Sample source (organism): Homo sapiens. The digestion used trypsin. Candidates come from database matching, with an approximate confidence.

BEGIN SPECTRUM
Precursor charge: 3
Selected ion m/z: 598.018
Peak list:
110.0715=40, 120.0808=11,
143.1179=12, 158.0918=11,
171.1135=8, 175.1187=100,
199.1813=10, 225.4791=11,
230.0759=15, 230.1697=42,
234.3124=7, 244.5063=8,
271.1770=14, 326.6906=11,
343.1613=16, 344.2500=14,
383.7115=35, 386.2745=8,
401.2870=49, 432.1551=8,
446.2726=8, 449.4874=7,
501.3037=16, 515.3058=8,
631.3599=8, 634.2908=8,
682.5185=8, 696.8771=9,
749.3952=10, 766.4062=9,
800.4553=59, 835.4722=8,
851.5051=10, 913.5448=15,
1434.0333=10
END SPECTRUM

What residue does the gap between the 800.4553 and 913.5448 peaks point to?
The spacing of 113.0895 matches leucine or isoleucine (L/I), whose residue mass is 113.0841.

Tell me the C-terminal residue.
Arginine, symbol R.

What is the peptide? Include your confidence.
[+229.1629]-RHENIIGINDIIR 99%

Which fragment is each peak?
175.1187 = y1, 800.4553 = y7, 401.2870 = y3, 230.1697 = tag ion, 110.0715 = imm. H, 383.7115 = b4(2+), 343.1613 = IND internal, 913.5448 = y8, 230.0759 = ND internal, 271.1770 = y2-NH3, 143.1179 = IG-CO internal, 158.0918 = y1-NH3, 326.6906 = b3(2+), 749.3952 = b4-NH3, 766.4062 = b4, 386.2745 = b1, 171.1135 = IG internal

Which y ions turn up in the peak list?
y1, y3, y7 and y8.

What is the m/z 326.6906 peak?
m/z 326.6906 is assigned as b3(2+), that is, the first 3 residues (RHE), charge 2+.

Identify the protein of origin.
Mitogen-activated protein kinase 1 (MAPK1, P28482), residues 79 to 91.